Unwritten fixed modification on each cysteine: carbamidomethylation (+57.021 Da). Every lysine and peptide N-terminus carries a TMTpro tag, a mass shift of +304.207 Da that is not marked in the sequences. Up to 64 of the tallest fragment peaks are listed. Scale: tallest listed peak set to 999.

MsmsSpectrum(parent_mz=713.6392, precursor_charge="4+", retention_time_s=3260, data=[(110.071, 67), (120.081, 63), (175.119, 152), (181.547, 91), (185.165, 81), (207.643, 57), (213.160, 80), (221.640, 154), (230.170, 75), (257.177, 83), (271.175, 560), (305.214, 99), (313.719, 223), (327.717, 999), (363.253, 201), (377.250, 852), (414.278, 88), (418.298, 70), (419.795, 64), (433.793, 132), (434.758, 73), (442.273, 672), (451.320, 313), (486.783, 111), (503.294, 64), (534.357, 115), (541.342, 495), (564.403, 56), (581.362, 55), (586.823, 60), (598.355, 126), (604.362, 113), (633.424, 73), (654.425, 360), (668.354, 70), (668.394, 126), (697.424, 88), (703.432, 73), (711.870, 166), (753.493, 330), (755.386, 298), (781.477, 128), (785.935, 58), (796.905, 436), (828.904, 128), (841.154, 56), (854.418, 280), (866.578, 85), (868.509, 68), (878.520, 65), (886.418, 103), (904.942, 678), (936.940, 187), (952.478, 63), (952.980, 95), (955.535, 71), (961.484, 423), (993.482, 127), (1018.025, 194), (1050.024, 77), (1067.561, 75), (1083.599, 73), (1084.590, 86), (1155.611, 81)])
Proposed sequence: HVLVILTDM[Oxidation]SSYAEALREVSAAR
Match confidence: secure
Close rivals: nothing close
Modified residues: oxidation on M9
Chemical formula: C118[13C]7H208N32[15N]2O39S
Precursor error: +1.5 ppm
Matched intensity: 76%
Cleavages seen: 15 of 22
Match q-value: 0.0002
Peak assignments:
110.071 immonium H
175.119 y1
185.165 internal VL-CO
213.160 internal VL
221.640 b1 2+
271.175 b2 2+
305.214 cleaved tag
327.717 b3 2+
377.250 b4 2+
414.278 a1
433.793 b5 2+
442.273 b1
486.783 y9 2+
503.294 y5
541.342 b2
586.823 y11 2+
654.425 b3
668.354 y12 2+
711.870 y13 2+
753.493 b4
755.386 y14 2+
796.905 y15-CH4SO 2+
828.904 y15 2+
854.418 y16-CH4SO 2+
866.578 b5
886.418 y16 2+
904.942 y17-CH4SO 2+
936.940 y17 2+
955.535 y9-NH3
961.484 y18-CH4SO 2+
993.482 y18 2+
1018.025 y19-CH4SO 2+
1050.024 y19 2+
1083.599 y10-H2O
1155.611 y11-NH3

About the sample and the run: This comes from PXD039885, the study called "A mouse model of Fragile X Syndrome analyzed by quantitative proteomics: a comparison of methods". The sample comes from Mus musculus. Sample conditions: material: cerebellum; tmt mix: wild type and Fmr1 knockout. Digest: trypsin. Spectra were recorded on Orbitrap Eclipse using HCD fragmentation.